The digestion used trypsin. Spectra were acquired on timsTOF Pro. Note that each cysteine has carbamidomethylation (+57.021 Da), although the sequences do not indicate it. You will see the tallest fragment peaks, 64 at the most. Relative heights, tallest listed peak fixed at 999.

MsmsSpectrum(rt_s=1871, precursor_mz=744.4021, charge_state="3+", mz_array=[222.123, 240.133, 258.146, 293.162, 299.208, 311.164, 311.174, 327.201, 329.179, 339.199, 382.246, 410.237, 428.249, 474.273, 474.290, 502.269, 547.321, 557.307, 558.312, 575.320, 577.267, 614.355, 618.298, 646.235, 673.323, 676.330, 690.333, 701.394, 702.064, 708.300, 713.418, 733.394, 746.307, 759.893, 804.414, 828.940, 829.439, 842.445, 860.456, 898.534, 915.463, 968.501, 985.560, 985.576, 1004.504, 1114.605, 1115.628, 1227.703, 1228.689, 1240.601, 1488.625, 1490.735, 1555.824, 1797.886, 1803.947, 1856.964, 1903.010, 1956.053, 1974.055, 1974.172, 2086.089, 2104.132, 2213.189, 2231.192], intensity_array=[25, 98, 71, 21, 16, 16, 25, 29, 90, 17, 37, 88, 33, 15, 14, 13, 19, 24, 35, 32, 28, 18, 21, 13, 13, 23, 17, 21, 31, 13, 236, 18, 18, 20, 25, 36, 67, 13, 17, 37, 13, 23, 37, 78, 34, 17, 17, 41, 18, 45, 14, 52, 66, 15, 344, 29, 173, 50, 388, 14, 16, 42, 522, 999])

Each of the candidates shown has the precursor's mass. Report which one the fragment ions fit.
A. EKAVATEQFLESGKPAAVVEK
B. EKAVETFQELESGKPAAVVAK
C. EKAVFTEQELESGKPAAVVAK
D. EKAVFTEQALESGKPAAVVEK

Answer: D

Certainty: firm, 99%
Explained peaks: 240.13 b2-18; 258.15 b2; 299.21 internal-KAV; 311.17 b3-18; 329.18 b3; 339.20 internal-PAAV; 410.24 b4-18; 428.25 b4; 474.29 y4; 547.32 a5; 557.31 b5-18; 575.32 b5; 614.36 y12^2+; 713.42 y7; 759.89 b14^2+; 828.94 y16^2+; 829.44 y16^2+ 13C; 898.53 y9; 915.46 b8-18; 985.56 y10; 1004.50 b9; 1114.61 y11; 1227.70 y12; 1555.82 y15; 1803.95 y17; 1856.96 b18; 1903.01 y18; 1956.05 b19; 1974.06 y19; 2231.19 p